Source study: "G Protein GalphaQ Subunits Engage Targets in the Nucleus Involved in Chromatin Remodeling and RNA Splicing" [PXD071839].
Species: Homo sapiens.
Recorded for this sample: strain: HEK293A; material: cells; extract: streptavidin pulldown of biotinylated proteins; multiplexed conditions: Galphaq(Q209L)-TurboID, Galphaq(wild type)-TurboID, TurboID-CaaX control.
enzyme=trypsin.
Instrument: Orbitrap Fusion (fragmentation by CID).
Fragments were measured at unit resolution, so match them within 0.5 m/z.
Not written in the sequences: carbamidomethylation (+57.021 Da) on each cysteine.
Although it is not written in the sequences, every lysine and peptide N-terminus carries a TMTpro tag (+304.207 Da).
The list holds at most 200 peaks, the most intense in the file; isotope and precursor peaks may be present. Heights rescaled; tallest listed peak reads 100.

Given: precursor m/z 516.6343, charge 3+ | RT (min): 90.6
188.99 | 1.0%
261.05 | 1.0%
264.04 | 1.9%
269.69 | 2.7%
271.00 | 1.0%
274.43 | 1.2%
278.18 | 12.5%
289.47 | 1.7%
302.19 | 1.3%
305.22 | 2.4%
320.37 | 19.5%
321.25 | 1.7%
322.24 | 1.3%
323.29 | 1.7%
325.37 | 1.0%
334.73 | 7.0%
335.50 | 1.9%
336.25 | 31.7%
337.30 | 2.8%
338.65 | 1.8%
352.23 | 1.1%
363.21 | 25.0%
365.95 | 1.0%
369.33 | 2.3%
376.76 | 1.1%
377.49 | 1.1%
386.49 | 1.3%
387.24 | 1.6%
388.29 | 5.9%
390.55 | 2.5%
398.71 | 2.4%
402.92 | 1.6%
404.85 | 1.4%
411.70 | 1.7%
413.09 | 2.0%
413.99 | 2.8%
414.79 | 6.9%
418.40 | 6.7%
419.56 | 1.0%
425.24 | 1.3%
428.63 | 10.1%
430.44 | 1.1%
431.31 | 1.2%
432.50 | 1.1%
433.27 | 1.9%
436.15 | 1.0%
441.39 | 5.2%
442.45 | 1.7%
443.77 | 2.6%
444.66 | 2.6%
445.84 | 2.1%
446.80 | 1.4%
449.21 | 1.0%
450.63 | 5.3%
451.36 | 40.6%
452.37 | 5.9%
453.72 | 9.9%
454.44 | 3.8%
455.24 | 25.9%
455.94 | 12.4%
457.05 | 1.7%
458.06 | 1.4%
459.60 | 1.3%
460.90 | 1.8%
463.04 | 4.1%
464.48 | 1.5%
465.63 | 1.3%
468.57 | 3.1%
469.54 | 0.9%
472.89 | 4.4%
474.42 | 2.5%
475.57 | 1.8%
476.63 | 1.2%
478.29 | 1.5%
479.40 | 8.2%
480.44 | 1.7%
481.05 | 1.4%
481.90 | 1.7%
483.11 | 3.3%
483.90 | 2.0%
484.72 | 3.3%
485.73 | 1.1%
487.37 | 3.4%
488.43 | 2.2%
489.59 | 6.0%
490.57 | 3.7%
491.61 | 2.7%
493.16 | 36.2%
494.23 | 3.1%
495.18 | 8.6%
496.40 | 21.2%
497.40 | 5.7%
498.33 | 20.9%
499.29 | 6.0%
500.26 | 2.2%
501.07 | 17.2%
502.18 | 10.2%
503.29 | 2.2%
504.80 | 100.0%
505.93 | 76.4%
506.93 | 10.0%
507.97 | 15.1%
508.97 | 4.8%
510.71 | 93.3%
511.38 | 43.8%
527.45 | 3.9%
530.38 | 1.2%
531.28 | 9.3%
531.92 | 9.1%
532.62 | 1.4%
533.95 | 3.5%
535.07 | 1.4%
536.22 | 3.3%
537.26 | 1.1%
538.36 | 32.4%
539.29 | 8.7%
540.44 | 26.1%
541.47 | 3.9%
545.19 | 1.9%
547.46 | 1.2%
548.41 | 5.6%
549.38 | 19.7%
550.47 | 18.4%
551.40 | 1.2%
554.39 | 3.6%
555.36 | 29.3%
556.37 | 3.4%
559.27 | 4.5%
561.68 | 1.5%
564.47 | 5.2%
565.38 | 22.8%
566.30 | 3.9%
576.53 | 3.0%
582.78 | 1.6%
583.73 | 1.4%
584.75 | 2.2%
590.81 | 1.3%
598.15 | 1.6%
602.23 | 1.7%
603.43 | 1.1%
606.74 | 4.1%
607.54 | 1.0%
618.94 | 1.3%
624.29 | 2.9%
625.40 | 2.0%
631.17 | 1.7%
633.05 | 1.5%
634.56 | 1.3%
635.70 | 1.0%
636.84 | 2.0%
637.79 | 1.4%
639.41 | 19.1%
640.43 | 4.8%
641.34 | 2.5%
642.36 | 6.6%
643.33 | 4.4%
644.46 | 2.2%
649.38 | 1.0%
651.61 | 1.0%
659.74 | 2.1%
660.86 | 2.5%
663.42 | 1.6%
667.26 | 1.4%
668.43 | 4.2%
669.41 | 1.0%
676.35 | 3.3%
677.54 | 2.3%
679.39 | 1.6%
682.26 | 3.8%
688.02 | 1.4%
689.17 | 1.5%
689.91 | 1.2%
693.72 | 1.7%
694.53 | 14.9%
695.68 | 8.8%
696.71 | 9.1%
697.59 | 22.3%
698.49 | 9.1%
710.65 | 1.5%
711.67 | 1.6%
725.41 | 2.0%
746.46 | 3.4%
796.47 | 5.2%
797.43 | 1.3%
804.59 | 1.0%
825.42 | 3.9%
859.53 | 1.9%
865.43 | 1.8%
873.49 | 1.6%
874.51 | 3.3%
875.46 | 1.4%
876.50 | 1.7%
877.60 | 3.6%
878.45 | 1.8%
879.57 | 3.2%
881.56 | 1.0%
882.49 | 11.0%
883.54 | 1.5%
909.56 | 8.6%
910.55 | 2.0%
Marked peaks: 451.36 -> y1 +K | 538.36 -> y2 +S | 639.41 -> y3 +T | 320.37 -> y3++ | 453.72 -> y6++ +PGL | 555.36 -> b2 +YS | 642.36 -> b3 +S | 796.47 -> b5 +PG | 909.56 -> b6 +L | 455.24 -> b6++ | 549.38 -> b8++ +TS | 510.71 -> parent-H2O+++ | 452.37 -> y1 isotope | 539.29 -> y2 isotope | 556.37 -> b2 isotope | 640.43 -> y3 isotope | 797.43 -> b5 isotope | 910.55 -> b6 isotope
Candidates: {"YSSPGLTSK": "near certain, 99%"}
PTMs: only the fixed ones | Chemical formula: C57[13C]14H116N12[15N]4O21 | Precursor mass error: -2.7 ppm | Share of listed intensity explained: 26% | Source protein: Target of rapamycin complex 2 subunit MAPKAP1 (MAPKAP1, Q9BPZ7) | Protein's organism: Homo sapiens | Order taken from the database: Y1-S2, P4-G5